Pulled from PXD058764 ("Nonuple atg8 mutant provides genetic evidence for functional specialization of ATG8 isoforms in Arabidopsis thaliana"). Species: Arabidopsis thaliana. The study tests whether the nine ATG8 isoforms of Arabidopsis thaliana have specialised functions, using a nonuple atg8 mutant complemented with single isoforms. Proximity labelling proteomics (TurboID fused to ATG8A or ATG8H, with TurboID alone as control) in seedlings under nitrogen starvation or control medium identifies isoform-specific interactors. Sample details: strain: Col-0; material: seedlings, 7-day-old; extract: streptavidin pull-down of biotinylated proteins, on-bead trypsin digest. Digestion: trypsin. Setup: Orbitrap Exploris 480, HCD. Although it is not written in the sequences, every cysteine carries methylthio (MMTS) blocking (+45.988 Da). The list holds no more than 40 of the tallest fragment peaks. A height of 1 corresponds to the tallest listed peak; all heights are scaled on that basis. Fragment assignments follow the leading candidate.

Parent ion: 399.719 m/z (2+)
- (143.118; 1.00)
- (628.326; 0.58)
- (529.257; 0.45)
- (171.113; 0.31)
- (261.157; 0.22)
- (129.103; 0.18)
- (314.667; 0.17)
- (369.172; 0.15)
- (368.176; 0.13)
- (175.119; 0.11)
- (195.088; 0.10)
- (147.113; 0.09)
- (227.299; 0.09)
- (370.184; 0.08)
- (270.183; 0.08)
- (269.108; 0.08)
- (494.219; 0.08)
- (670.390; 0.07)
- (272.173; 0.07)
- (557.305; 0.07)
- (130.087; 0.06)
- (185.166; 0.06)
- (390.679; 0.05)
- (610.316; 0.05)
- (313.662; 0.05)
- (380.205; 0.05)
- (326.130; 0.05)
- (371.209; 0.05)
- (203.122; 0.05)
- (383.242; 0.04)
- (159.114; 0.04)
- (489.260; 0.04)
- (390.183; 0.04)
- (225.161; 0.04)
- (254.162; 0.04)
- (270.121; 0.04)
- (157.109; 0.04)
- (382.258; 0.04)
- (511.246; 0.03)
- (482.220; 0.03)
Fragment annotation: 147.11: y1+ +K, 261.16: y3+ +GG, 529.26: y5+ +MH, 628.33: y6+ +V, 314.67: y6++, 371.21: y7++ +L, 171.11: b2+ +GL, 270.18: b3+ +V, 129.10: y1-H2O+, 130.09: y1-NH3+, 380.21: y4-H2O+, 143.12: a2+, 195.09: HG internal, 269.11: MH internal, 326.13: MHG internal, 368.18: VMH internal
ID: GLVMHGGK
Confidence: very strong, 99%